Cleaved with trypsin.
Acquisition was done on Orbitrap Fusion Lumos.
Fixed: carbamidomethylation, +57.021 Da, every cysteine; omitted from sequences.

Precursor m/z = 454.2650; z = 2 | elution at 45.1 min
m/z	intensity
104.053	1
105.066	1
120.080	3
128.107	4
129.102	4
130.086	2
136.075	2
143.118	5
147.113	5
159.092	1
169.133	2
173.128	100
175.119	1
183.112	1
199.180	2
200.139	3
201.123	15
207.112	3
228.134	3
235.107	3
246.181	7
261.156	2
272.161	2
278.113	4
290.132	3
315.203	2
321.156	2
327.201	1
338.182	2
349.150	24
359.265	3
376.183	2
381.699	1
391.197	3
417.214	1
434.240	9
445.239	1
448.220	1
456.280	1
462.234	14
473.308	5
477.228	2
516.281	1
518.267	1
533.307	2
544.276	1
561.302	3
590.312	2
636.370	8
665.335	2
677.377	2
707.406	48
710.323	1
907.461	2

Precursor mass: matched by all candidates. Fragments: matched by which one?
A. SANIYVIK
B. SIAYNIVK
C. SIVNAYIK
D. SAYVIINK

SIAYNIVK, candidate B.

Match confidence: 0.99
Assigned peaks: {"y1-H2O+": 129.102, "y1-NH3+": 130.086, "imm. Y": 136.075, "y1+": 147.113, "a2+": 173.128, "b2-H2O+": 183.112, "int NI-CO": 200.139, "b2+": 201.123, "int AY-CO": 207.112, "int NI": 228.134, "int AY": 235.107, "y2+": 246.181, "b3+": 272.161, "int YN": 278.113, "int NIV": 327.201, "int AYN": 349.150, "y3+": 359.265, "int YNI": 391.197, "b4-H2O+": 417.214, "y4-NH3+": 456.280, "int IAYN": 462.234, "y4+": 473.308, "y5+": 636.370, "y6+": 707.406}